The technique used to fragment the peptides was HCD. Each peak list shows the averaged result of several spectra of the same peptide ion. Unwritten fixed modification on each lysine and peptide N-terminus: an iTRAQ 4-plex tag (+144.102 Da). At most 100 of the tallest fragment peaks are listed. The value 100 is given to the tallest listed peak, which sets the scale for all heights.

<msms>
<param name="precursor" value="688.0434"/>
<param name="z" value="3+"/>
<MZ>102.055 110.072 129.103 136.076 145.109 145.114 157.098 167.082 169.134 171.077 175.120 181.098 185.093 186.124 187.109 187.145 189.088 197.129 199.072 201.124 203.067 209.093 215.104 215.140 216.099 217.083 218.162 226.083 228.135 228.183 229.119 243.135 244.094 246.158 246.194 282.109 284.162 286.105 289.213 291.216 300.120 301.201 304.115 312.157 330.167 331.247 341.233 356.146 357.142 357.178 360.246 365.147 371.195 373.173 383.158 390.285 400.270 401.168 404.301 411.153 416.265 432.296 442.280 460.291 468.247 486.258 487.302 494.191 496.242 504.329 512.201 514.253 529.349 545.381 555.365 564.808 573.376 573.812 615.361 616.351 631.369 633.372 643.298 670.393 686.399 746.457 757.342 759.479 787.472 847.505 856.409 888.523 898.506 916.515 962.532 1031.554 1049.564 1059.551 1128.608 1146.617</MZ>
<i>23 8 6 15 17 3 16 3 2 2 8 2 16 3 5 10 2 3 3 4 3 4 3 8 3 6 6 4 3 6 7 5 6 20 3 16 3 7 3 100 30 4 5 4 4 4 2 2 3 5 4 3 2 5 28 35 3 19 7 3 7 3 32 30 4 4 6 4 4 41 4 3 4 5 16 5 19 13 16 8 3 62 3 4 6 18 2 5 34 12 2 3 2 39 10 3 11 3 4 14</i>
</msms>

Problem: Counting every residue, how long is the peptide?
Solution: The peptide is 16 residues long.

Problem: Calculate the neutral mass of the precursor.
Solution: 2061.108 Da = 3 × (m/z − 1.00728).

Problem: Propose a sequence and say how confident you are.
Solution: TITLDVEPSDTIENVK (99%)

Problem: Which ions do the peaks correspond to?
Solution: 102.055 is imm E, 145.109 is tag ion, 157.098 is int PS-CO, 167.082 is int PS-H2O, 185.093 is int PS, 187.109 is int DV-CO, 187.145 is int IT-CO, 189.088 is int DT-CO, 197.129 is int IT-H2O, 199.072 is int DT-H2O, 201.124 is int LD-CO, 203.067 is int SD, 215.104 is int DV, 215.140 is int IT, 216.099 is int EN-CO, 217.083 is int DT, 218.162 is a1, 226.083 is int EN-H2O, 229.119 is int LD, 243.135 is int IE, 244.094 is int EN, 246.158 is b1, 282.109 is int PSD-H2O, 286.105 is int SDT-H2O, 291.216 is y1, 300.120 is int PSD, 304.115 is int SDT, 312.157 is int TLD-H2O, 330.167 is int TLD, 331.247 is a2, 341.233 is b2-H2O, 357.178 is int IEN, 390.285 is y2, 401.168 is int PSDT, 432.296 is a3, 442.280 is b3-H2O, 460.291 is b3, 487.302 is y3-NH3, 504.329 is y3, 514.253 is int PSDTI, 545.381 is a4, 555.365 is b4-H2O, 564.808 is y9-H2O++, 573.376 is b4, 573.812 is y9++, 615.361 is y4-H2O, 616.351 is y4-NH3, 633.372 is y4, 643.298 is int PSDTIE, 670.393 is b5-H2O, 746.457 is y5, 759.479 is a6, 787.472 is b6, 847.505 is y6, 888.523 is a7, 898.506 is b7-H2O, 916.515 is b7, 962.532 is y7, 1031.554 is y8-H2O, 1049.564 is y8, 1128.608 is y9-H2O, 1146.617 is y9